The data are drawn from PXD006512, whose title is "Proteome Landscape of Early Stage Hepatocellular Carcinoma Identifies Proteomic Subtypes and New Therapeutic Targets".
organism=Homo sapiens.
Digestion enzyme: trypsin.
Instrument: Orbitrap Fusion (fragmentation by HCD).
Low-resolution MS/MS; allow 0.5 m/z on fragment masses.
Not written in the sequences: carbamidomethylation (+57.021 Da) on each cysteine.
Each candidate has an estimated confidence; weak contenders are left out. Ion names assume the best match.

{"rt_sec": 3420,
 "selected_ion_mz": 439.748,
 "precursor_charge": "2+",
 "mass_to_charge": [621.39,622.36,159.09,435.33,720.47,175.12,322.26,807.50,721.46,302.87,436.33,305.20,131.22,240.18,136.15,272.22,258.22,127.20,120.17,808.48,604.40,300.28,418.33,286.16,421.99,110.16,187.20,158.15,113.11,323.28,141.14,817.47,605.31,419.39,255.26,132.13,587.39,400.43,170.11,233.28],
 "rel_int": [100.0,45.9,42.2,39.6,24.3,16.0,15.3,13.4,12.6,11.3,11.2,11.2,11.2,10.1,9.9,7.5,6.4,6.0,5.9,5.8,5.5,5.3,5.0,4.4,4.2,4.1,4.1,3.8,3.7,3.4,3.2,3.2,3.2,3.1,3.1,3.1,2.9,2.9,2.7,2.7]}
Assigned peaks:
* 175.12 = y1
* 322.26 = y2
* 435.33 = y3
* 621.39 = y4
* 720.47 = y5
* 807.50 = y6
* 258.22 = b3
* 158.15 = y1-NH3
* 305.20 = y2-NH3
* 418.33 = y3-NH3
* 604.40 = y4-NH3
* 141.14 = b2-H2O
* 240.18 = b3-H2O
* 131.22 = a2
* 120.17 = F immonium
* 436.33 = y3 isotope
* 622.36 = y4 isotope
* 721.46 = y5 isotope
* 808.48 = y6 isotope
Best candidate: ASVWLFR
Confidence in the match: 0.99
PTMs: none; Chemical formula: C43H63N11O9; Monoisotopic mass: 877.4810 Da; Order not fixed by the main ion series: none